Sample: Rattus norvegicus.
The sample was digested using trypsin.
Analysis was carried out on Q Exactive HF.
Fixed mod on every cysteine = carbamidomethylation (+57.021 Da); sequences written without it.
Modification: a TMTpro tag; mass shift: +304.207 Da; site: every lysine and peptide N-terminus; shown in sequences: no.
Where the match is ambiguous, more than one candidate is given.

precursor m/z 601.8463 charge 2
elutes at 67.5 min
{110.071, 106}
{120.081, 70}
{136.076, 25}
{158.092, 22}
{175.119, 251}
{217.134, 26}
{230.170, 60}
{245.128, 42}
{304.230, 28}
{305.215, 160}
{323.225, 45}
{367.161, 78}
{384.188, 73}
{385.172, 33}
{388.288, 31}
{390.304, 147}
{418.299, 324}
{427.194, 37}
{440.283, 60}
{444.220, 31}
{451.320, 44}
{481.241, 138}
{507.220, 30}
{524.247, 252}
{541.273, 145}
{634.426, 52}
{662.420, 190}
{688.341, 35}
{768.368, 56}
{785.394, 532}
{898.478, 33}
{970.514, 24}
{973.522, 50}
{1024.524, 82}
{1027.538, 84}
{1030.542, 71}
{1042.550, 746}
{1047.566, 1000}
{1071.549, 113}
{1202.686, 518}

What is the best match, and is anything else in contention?
LPFPPGDR (0.99)

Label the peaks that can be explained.
120.081 is imm F | 158.092 is y1-NH3 | 175.119 is y1 | 305.215 is tag ion | 367.161 is PPGD internal | 390.304 is a1 | 418.299 is b1 | 427.194 is y4-NH3 | 444.220 is y4 | 524.247 is y5-NH3 | 541.273 is y5 | 634.426 is a3 | 662.420 is b3 | 688.341 is y6 | 768.368 is y7-NH3 | 785.394 is y7 | 1202.686 is p

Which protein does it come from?
Actin-binding LIM protein 2 (Ablim2, Q6KC51), residues 114 to 121.

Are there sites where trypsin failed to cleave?
None present.

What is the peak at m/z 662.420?
m/z 662.420 represents b3, namely the first 3 residues (LPF), charge 1+.